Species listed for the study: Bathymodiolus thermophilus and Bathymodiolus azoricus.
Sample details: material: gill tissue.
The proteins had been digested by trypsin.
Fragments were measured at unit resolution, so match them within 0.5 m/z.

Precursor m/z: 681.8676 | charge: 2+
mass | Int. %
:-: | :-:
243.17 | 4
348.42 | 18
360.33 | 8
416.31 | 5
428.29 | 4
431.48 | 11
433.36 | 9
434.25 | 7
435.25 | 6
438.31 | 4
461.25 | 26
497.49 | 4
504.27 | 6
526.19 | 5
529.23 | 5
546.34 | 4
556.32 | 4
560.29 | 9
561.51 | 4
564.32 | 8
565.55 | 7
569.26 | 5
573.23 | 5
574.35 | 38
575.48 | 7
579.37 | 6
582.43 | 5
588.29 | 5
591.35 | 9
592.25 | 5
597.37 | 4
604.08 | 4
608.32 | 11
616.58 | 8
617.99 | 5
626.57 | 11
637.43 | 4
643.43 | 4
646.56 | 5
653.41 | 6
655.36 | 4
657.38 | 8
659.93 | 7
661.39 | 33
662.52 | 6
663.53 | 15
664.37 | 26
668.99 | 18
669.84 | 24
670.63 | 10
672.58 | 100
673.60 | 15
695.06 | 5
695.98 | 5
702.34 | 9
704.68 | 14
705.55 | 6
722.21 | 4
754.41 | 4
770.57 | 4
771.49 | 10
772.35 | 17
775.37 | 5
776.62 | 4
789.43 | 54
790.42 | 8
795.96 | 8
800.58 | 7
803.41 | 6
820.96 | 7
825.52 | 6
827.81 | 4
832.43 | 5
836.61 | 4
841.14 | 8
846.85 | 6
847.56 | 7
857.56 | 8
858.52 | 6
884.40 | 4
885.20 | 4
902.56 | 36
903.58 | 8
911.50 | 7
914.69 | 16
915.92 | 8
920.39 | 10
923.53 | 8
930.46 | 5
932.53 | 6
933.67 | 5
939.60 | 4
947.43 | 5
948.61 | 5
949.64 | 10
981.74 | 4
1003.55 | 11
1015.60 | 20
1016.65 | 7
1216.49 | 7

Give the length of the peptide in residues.
Length: 12 residues.

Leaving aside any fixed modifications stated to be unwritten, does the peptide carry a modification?
No.

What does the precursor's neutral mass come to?
A neutral mass of 1361.721 Da follows from (m/z − 1.00728) × 2.

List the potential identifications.
AFELIQTEANVK
Assignment confidence: 99%

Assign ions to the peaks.
360.33 y(3)+; 431.48 y(4)+; 560.29 y(5)+; 661.39 y(6)+; 789.43 y(7)+; 902.56 y(8)+; 1015.60 y(9)+; 461.25 b(4)+; 574.35 b(5)+; 702.34 b(6)+; 803.41 b(7)+; 932.53 b(8)+; 1003.55 b(9)+; 643.43 y(6)-H2O+; 771.49 y(7)-H2O+; 772.35 y(7)-NH3+; 556.32 b(5)-H2O+; 433.36 a(4)+; 546.34 a(5)+; 672.58 p-H2O++; 575.48 b(5)+ M+1; 662.52 y(6)+ M+1; 790.42 y(7)+ M+1; 903.58 y(8)+ M+1; 1016.65 y(9)+ M+1

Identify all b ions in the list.
b4, b5, b6, b7, b8 and b9.

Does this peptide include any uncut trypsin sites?
There are none.